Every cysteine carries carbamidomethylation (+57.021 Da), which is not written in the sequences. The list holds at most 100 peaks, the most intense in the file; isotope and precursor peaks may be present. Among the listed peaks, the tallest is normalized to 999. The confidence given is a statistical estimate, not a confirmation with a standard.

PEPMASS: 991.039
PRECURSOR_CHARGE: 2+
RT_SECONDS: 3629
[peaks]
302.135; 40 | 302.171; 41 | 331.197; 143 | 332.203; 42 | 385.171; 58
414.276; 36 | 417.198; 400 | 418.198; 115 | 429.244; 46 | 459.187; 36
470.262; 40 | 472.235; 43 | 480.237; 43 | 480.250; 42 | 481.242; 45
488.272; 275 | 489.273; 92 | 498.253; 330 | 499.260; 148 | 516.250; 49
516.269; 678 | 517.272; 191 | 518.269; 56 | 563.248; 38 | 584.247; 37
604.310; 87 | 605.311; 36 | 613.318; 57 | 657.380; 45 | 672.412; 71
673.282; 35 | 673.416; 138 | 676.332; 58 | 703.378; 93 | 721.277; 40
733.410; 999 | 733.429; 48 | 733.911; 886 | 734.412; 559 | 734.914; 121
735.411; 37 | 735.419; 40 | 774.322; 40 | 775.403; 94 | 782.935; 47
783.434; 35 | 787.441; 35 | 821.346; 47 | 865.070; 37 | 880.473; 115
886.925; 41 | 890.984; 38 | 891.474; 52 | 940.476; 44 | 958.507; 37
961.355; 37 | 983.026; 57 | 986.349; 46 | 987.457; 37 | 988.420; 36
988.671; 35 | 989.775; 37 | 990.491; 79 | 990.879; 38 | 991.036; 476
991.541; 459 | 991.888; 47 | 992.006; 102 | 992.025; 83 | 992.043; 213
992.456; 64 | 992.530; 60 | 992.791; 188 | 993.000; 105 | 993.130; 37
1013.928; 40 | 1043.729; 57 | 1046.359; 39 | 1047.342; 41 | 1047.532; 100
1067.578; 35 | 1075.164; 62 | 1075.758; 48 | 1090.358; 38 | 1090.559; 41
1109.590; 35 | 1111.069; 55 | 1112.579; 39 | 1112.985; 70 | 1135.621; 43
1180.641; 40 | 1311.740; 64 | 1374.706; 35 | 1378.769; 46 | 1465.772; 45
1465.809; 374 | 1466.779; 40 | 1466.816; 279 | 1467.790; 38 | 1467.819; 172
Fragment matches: 331.197 y3 +PSK, 604.310 y5 +CI, 703.378 y6 +V, 1311.740 y12, 1465.809 y14 +PG, 733.410 y14^2+, 782.935 y15^2+ +V, 890.984 y17^2+ +TD, 302.171 b3 +SIT, 417.198 b4 +D, 516.269 b5 +V, 613.318 b6 +P, 880.473 b9 +GPI, 498.253 b5-H2O, 1090.559 b11-H2O, 488.272 a5, 991.036 p^2+, 332.203 y3 isotope, 418.198 b4 isotope, 489.273 a5 isotope, 499.260 b5-H2O isotope, 517.272 b5 isotope, 605.311 y5 isotope, 733.911 y14^2+ isotope, 734.412 y14^2+ 2nd isotope, 734.914 y14^2+ 3rd isotope, 783.434 y15^2+ isotope, 991.541 p^2+ isotope, 1466.816 y14 isotope, 1467.819 y14 2nd isotope
Proposed sequence: SITDVPGPIDLAVVCIPSK
Reliability: 0.95
Next best: n/a
Calculated mass: 1980.0602 Da; Intensity explained: 66%; Measured neutral mass: 1980.063 Da; Residues whose order the peaks leave open: S1-I2, P8-I9, D10-V13, C15-I16, P17-K19

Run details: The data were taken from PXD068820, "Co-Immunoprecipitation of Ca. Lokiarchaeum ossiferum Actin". Sample: Candidatus Lokiarchaeum ossiferum. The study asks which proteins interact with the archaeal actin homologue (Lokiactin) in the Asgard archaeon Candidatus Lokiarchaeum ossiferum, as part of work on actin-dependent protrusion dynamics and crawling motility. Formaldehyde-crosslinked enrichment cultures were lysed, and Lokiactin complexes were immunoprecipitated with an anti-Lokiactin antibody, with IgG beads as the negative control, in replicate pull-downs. Enzyme: trypsin. These spectra were measured on timsTOF HT.